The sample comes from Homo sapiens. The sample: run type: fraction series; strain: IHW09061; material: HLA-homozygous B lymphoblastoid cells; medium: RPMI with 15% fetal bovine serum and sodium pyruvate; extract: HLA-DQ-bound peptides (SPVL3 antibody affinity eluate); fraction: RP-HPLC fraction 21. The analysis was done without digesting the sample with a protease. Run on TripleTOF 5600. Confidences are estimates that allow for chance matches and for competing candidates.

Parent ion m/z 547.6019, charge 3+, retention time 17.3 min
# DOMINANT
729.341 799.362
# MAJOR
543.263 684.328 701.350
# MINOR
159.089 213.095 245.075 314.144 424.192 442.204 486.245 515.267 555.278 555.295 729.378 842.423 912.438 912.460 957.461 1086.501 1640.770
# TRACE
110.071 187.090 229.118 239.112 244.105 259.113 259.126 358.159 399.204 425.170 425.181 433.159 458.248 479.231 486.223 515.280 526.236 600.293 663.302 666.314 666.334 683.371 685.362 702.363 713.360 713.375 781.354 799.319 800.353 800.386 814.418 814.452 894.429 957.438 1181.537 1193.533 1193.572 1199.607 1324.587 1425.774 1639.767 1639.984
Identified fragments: 213.10 -> y2; 314.14 -> y3; 442.20 -> y4; 555.30 -> y5; 684.33 -> y6; 799.36 -> y7; 912.44 -> y8; 399.20 -> b4; 486.25 -> b5; 543.26 -> b6; 729.34 -> b7; 842.42 -> b8; 957.46 -> b9; 479.23 -> b9++; 1086.50 -> b10; 1199.61 -> b11; 600.29 -> b11++; 424.19 -> y4-H2O; 425.18 -> y4-NH3; 666.31 -> y6-H2O; 781.35 -> y7-H2O; 894.43 -> y8-H2O; 526.24 -> b6-NH3; 1181.54 -> b11-H2O; 458.25 -> a5; 515.27 -> a6; 701.35 -> a7; 1640.77 -> precursor; 229.12 -> int. LD; 239.11 -> int. TH; 244.11 -> int. GW; 245.08 -> int. DE; 358.16 -> int. LDE; 486.22 -> int. DELQ; 110.07 -> imm. H; 159.09 -> imm. W; 702.36 -> a7 13C; 800.35 -> y7 13C
Candidate peptides:
1) RGQGSGWLDELQTHG (very strong)
PTMs: none; Explained intensity: 80%; Backbone bonds with an ion: 10 of 14; Protein match: T-cell surface glycoprotein CD1c (CD1C, P29017); Residues the ladder does not order: R1-G4, H14-G15